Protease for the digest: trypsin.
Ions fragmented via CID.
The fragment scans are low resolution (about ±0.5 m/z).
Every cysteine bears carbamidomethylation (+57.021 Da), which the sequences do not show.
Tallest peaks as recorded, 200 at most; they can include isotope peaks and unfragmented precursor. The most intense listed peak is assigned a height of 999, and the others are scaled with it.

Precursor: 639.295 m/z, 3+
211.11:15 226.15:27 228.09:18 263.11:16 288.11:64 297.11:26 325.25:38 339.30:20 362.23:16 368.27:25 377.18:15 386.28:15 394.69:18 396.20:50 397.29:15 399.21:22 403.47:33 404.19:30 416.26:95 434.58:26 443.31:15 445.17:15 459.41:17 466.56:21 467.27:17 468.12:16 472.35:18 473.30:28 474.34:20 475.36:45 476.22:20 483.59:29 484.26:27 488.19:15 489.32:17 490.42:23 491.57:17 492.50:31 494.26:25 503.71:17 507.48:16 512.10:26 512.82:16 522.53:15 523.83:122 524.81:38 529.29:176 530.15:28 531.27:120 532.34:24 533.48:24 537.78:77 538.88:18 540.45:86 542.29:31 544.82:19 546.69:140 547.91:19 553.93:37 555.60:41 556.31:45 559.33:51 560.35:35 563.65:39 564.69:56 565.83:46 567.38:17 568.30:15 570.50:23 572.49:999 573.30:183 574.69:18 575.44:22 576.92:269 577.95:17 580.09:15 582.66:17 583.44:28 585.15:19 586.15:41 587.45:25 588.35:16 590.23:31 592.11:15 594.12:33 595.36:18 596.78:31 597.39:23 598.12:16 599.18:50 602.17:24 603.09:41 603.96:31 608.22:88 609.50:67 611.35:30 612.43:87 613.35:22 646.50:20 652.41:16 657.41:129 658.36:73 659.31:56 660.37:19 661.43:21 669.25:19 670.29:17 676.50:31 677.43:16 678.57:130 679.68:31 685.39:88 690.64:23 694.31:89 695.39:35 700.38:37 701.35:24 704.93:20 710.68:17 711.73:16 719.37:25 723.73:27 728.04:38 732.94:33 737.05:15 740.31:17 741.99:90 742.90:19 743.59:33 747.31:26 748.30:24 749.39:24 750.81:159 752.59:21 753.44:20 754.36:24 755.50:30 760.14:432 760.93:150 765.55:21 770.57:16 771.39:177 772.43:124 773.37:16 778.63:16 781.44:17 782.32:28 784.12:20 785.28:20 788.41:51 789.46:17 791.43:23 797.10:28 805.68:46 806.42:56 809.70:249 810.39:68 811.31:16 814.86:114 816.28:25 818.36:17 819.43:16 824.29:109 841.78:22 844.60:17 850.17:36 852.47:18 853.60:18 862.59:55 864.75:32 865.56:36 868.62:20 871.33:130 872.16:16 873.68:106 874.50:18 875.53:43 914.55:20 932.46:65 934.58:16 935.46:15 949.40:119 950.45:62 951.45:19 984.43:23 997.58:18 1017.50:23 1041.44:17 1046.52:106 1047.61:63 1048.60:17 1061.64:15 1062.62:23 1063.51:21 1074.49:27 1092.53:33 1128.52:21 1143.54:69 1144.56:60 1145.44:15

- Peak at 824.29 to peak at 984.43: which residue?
  Gap: 160.14 | Match: cysteine (C) with carbamidomethylation | Residue mass: 160.03

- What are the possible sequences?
  HEGLGNSECGSMQLQLR, 99%

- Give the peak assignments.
  288.11 y2, 416.26 y3, 529.29 y4, 657.41 y5, 875.53 y7, 932.46 y8, 1092.53 y9, 546.69 y9(2+), 494.26 b5, 608.22 b6, 824.29 b8, 984.43 b9, 694.31 b13(2+), 750.81 b14(2+), 814.86 b15(2+), 871.33 b16(2+), 771.39 y6-NH3, 685.39 b13-H2O(2+), 741.99 b14-H2O(2+), 530.15 y4 iso1, 658.36 y5 iso1

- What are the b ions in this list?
  b5, b6, b8, b9, b13, b14, b15 and b16.